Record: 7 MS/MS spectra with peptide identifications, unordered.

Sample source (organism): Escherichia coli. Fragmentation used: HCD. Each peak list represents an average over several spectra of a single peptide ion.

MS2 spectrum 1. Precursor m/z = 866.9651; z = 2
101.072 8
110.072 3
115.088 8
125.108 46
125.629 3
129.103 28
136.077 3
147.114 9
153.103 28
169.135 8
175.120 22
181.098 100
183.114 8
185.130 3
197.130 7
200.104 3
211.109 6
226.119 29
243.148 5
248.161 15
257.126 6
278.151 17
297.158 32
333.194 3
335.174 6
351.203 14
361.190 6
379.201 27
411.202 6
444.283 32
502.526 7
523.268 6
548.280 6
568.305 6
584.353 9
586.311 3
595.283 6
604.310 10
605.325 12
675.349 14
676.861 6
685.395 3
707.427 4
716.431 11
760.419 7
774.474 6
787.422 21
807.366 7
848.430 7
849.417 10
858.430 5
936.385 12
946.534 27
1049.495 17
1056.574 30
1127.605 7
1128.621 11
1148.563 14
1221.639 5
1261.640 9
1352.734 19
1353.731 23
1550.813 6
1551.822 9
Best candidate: (+14.02)-PAPTPQAPAQNTTPVTK
Estimated confidence: very high
Marked peaks:
101.072 8 immonium Q
110.072 3 n/a
115.088 8 n/a
125.108 46 n/a
125.629 3 n/a
129.103 28 y1-H2O
136.077 3 n/a
147.114 9 y1
153.103 28 n/a
169.135 8 n/a
175.120 22 n/a
181.098 100 n/a
183.114 8 b2
185.130 3 n/a
197.130 7 n/a
200.104 3 n/a
211.109 6 n/a
226.119 29 n/a
243.148 5 n/a
248.161 15 y2
257.126 6 n/a
278.151 17 n/a
297.158 32 n/a
333.194 3 n/a
335.174 6 n/a
351.203 14 n/a
361.190 6 n/a
379.201 27 n/a
411.202 6 n/a
444.283 32 y4
502.526 7 n/a
523.268 6 n/a
548.280 6 n/a
568.305 6 n/a
584.353 9 n/a
586.311 3 n/a
595.283 6 n/a
604.310 10 n/a
605.325 12 n/a
675.349 14 n/a
676.861 6 y13(2+)
685.395 3 n/a
707.427 4 n/a
716.431 11 n/a
760.419 7 y7
774.474 6 n/a
787.422 21 n/a
807.366 7 n/a
848.430 7 n/a
849.417 10 n/a
858.430 5 n/a
936.385 12 n/a
946.534 27 n/a
1049.495 17 n/a
1056.574 30 y10
1127.605 7 y11
1128.621 11 n/a
1148.563 14 n/a
1221.639 5 n/a
1261.640 9 n/a
1352.734 19 y13
1353.731 23 y13 13C
1550.813 6 y15
1551.822 9 y15 13C

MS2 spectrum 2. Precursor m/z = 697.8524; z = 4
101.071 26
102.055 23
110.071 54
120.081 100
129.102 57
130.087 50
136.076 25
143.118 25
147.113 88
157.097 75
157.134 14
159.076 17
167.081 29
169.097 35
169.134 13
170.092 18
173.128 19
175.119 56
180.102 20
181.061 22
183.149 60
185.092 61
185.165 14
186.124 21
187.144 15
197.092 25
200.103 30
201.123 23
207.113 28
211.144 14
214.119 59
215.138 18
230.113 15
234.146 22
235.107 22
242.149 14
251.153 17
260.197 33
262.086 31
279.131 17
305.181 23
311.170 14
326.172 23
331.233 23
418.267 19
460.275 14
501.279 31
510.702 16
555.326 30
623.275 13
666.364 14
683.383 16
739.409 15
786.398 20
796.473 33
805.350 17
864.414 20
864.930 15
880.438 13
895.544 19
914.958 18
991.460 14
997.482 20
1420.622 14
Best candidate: VNPIDFENSEGNLGLSNAVLQHLASK, carrying a sodium ion in place of a proton (+21.982 Da) at an undetermined site
Estimated confidence: high
Marked peaks:
101.071 26 immonium Q
102.055 23 immonium E
110.071 54 immonium H
120.081 100 immonium F
129.102 57 y1-H2O
130.087 50 y1-NH3
136.076 25 n/a
143.118 25 n/a
147.113 88 y1
157.097 75 n/a
157.134 14 n/a
159.076 17 n/a
167.081 29 n/a
169.097 35 n/a
169.134 13 n/a
170.092 18 n/a
173.128 19 n/a
175.119 56 n/a
180.102 20 n/a
181.061 22 n/a
183.149 60 n/a
185.092 61 n/a
185.165 14 n/a
186.124 21 a2
187.144 15 n/a
197.092 25 b2-NH3
200.103 30 n/a
201.123 23 y4-NH3(2+)
207.113 28 n/a
211.144 14 n/a
214.119 59 b2
215.138 18 n/a
230.113 15 n/a
234.146 22 y2
235.107 22 n/a
242.149 14 n/a
251.153 17 n/a
260.197 33 n/a
262.086 31 n/a
279.131 17 n/a
305.181 23 y3
311.170 14 b3
326.172 23 internal-PID
331.233 23 n/a
418.267 19 y4
460.275 14 n/a
501.279 31 n/a
510.702 16 n/a
555.326 30 y5
623.275 13 n/a
666.364 14 y6-NH3
683.383 16 y6
739.409 15 n/a
786.398 20 n/a
796.473 33 y7
805.350 17 n/a
864.414 20 n/a
864.930 15 n/a
880.438 13 n/a
895.544 19 y8
914.958 18 n/a
991.460 14 n/a
997.482 20 n/a
1420.622 14 n/a

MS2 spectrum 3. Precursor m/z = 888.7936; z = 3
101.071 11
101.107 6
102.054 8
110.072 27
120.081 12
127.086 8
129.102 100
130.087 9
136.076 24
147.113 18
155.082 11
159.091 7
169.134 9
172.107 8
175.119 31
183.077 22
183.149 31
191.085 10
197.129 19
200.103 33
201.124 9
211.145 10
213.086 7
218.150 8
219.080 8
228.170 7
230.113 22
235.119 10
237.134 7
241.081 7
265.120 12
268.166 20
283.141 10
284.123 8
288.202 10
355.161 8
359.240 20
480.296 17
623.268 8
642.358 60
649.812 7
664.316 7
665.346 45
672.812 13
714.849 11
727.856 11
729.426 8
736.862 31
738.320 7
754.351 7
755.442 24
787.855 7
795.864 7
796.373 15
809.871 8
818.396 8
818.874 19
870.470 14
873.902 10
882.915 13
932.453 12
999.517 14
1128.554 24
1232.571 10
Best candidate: KGEM(+15.99)VLIVEGHKAQEEDLPADALR
Estimated confidence: high
Marked peaks:
101.071 11 immonium Q
101.107 6 a1
102.054 8 immonium E
110.072 27 immonium H
120.081 12 n/a
127.086 8 n/a
129.102 100 n/a
130.087 9 n/a
136.076 24 n/a
147.113 18 n/a
155.082 11 n/a
159.091 7 n/a
169.134 9 n/a
172.107 8 n/a
175.119 31 y1
183.077 22 n/a
183.149 31 n/a
191.085 10 n/a
197.129 19 n/a
200.103 33 n/a
201.124 9 n/a
211.145 10 n/a
213.086 7 n/a
218.150 8 n/a
219.080 8 n/a
228.170 7 n/a
230.113 22 n/a
235.119 10 n/a
237.134 7 n/a
241.081 7 n/a
265.120 12 n/a
268.166 20 n/a
283.141 10 n/a
284.123 8 internal-PAD
288.202 10 y2
355.161 8 internal-PADA
359.240 20 y3
480.296 17 n/a
623.268 8 n/a
642.358 60 y6
649.812 7 n/a
664.316 7 n/a
665.346 45 n/a
672.812 13 n/a
714.849 11 n/a
727.856 11 n/a
729.426 8 n/a
736.862 31 n/a
738.320 7 n/a
754.351 7 n/a
755.442 24 y7
787.855 7 n/a
795.864 7 n/a
796.373 15 n/a
809.871 8 n/a
818.396 8 n/a
818.874 19 n/a
870.470 14 y8
873.902 10 n/a
882.915 13 n/a
932.453 12 n/a
999.517 14 y9
1128.554 24 y10
1232.571 10 n/a

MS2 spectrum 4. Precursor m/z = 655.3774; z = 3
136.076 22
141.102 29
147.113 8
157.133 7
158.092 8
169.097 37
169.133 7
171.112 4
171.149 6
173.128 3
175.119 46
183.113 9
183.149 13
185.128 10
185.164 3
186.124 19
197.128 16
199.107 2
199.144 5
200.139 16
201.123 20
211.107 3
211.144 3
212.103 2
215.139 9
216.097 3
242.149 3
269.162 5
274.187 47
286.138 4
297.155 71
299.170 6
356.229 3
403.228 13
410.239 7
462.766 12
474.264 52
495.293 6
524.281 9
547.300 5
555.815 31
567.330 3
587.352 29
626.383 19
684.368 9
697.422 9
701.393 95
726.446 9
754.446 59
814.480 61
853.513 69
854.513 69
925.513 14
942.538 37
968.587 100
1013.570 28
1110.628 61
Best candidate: KVVADIAGVPAQ(+0.98)INIAEVR
Estimated confidence: very high
Marked peaks:
136.076 22 n/a
141.102 29 internal-PA-CO
147.113 8 n/a
157.133 7 internal-IA-CO
158.092 8 y1-NH3
169.097 37 internal-PA
169.133 7 internal-VP-CO
171.112 4 internal-VA
171.149 6 internal-VV-CO
173.128 3 n/a
175.119 46 y1
183.113 9 n/a
183.149 13 n/a
185.128 10 internal-IA
185.164 3 n/a
186.124 19 n/a
197.128 16 internal-VP
199.107 2 n/a
199.144 5 internal-VV
200.139 16 n/a
201.123 20 n/a
211.107 3 n/a
211.144 3 b2-NH3
212.103 2 n/a
215.139 9 n/a
216.097 3 n/a
242.149 3 internal-IAG
269.162 5 n/a
274.187 47 y2
286.138 4 internal-VAD
297.155 71 n/a
299.170 6 internal-NIA
356.229 3 n/a
403.228 13 y3
410.239 7 n/a
462.766 12 n/a
474.264 52 y4
495.293 6 b5-H2O
524.281 9 n/a
547.300 5 y10-H2O(2+)
555.815 31 n/a
567.330 3 n/a
587.352 29 y5
626.383 19 b6
684.368 9 y6-NH3
697.422 9 b7
701.393 95 y6
726.446 9 a8
754.446 59 b8
814.480 61 y7
853.513 69 b9
854.513 69 b9 13C
925.513 14 y8-H2O
942.538 37 n/a
968.587 100 n/a
1013.570 28 n/a
1110.628 61 n/a

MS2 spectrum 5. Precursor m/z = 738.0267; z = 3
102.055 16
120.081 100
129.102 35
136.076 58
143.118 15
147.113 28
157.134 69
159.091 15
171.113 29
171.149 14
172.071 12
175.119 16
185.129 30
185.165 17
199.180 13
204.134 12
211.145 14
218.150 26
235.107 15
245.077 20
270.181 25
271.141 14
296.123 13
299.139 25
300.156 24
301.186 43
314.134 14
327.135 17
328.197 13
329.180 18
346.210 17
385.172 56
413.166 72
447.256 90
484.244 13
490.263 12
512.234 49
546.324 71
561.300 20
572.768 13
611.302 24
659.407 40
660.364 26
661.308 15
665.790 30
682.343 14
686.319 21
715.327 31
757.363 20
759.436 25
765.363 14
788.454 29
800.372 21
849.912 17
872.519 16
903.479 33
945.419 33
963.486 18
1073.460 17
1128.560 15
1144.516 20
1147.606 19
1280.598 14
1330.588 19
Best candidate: AIDPTYGTLDDFDELVTQAK
Estimated confidence: very high
Marked peaks:
102.055 16 immonium E
120.081 100 immonium F
129.102 35 y1-H2O
136.076 58 immonium Y
143.118 15 n/a
147.113 28 y1
157.134 69 a2
159.091 15 n/a
171.113 29 n/a
171.149 14 n/a
172.071 12 n/a
175.119 16 n/a
185.129 30 b2
185.165 17 n/a
199.180 13 n/a
204.134 12 n/a
211.145 14 n/a
218.150 26 y2
235.107 15 n/a
245.077 20 internal-DE
270.181 25 n/a
271.141 14 n/a
296.123 13 internal-DPT-H2O
299.139 25 n/a
300.156 24 b3
301.186 43 n/a
314.134 14 internal-DPT
327.135 17 n/a
328.197 13 y3-H2O
329.180 18 y3-NH3
346.210 17 y3
385.172 56 n/a
413.166 72 n/a
447.256 90 y4
484.244 13 n/a
490.263 12 n/a
512.234 49 n/a
546.324 71 y5
561.300 20 n/a
572.768 13 n/a
611.302 24 n/a
659.407 40 y6
660.364 26 n/a
661.308 15 n/a
665.790 30 n/a
682.343 14 n/a
686.319 21 n/a
715.327 31 n/a
757.363 20 n/a
759.436 25 n/a
765.363 14 n/a
788.454 29 y7
800.372 21 n/a
849.912 17 n/a
872.519 16 n/a
903.479 33 y8
945.419 33 n/a
963.486 18 n/a
1073.460 17 n/a
1128.560 15 n/a
1144.516 20 b11-H2O
1147.606 19 n/a
1280.598 14 y11
1330.588 19 n/a

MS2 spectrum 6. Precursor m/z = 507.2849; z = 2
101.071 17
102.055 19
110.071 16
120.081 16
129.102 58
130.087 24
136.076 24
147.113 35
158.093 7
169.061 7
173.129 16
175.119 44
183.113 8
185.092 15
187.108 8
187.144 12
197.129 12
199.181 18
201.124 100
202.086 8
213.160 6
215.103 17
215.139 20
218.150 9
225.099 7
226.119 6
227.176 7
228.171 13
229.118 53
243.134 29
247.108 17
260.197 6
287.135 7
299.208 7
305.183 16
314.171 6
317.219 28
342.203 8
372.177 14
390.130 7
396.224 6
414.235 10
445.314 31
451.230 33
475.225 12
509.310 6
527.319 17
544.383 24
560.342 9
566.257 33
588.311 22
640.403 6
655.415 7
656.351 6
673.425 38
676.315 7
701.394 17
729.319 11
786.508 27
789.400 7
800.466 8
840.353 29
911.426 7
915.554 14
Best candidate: DPQLAAISAK
Estimated confidence: very high
Marked peaks:
101.071 17 immonium Q
102.055 19 n/a
110.071 16 n/a
120.081 16 n/a
129.102 58 y1-H2O
130.087 24 y1-NH3
136.076 24 n/a
147.113 35 y1
158.093 7 n/a
169.061 7 n/a
173.129 16 n/a
175.119 44 n/a
183.113 8 n/a
185.092 15 a2
187.108 8 n/a
187.144 12 n/a
197.129 12 n/a
199.181 18 n/a
201.124 100 y2-NH3
202.086 8 n/a
213.160 6 n/a
215.103 17 n/a
215.139 20 n/a
218.150 9 y2
225.099 7 n/a
226.119 6 n/a
227.176 7 n/a
228.171 13 n/a
229.118 53 n/a
243.134 29 n/a
247.108 17 n/a
260.197 6 n/a
287.135 7 n/a
299.208 7 n/a
305.183 16 y3
314.171 6 n/a
317.219 28 n/a
342.203 8 n/a
372.177 14 n/a
390.130 7 n/a
396.224 6 n/a
414.235 10 n/a
445.314 31 n/a
451.230 33 n/a
475.225 12 n/a
509.310 6 n/a
527.319 17 n/a
544.383 24 n/a
560.342 9 y6
566.257 33 n/a
588.311 22 n/a
640.403 6 n/a
655.415 7 y7-H2O
656.351 6 n/a
673.425 38 y7
676.315 7 n/a
701.394 17 n/a
729.319 11 n/a
786.508 27 n/a
789.400 7 n/a
800.466 8 n/a
840.353 29 n/a
911.426 7 n/a
915.554 14 n/a

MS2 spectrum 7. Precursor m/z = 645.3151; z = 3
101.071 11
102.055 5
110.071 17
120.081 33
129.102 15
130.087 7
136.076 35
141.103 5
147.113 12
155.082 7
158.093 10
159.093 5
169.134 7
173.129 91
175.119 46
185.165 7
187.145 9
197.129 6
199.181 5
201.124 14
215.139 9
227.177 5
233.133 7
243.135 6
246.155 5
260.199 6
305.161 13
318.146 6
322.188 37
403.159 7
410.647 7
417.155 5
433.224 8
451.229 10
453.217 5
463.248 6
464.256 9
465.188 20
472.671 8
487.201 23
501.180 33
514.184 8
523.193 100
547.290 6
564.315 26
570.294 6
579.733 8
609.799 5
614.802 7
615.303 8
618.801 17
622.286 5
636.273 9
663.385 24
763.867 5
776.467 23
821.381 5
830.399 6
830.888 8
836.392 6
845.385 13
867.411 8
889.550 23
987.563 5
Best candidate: TVYSTENPDLLVLEFR plus a potassium ion in place of a proton (+37.956 Da), site not determined
Estimated confidence: very high
Marked peaks:
101.071 11 n/a
102.055 5 immonium E
110.071 17 n/a
120.081 33 immonium F
129.102 15 n/a
130.087 7 n/a
136.076 35 immonium Y
141.103 5 n/a
147.113 12 n/a
155.082 7 n/a
158.093 10 y1-NH3
159.093 5 n/a
169.134 7 n/a
173.129 91 a2
175.119 46 y1
185.165 7 n/a
187.145 9 n/a
197.129 6 n/a
199.181 5 internal-LL-CO
201.124 14 b2
215.139 9 internal-LE-CO
227.177 5 internal-LL
233.133 7 n/a
243.135 6 internal-LE
246.155 5 n/a
260.199 6 n/a
305.161 13 y2-NH3
318.146 6 n/a
322.188 37 y2
403.159 7 n/a
410.647 7 n/a
417.155 5 n/a
433.224 8 y3-H2O
451.229 10 n/a
453.217 5 n/a
463.248 6 n/a
464.256 9 n/a
465.188 20 n/a
472.671 8 n/a
487.201 23 n/a
501.180 33 n/a
514.184 8 n/a
523.193 100 n/a
547.290 6 y4-NH3
564.315 26 y4
570.294 6 n/a
579.733 8 n/a
609.799 5 n/a
614.802 7 n/a
615.303 8 n/a
618.801 17 n/a
622.286 5 n/a
636.273 9 n/a
663.385 24 y5
763.867 5 n/a
776.467 23 y6
821.381 5 n/a
830.399 6 n/a
830.888 8 n/a
836.392 6 n/a
845.385 13 n/a
867.411 8 y14(2+)
889.550 23 y7
987.563 5 y8-NH3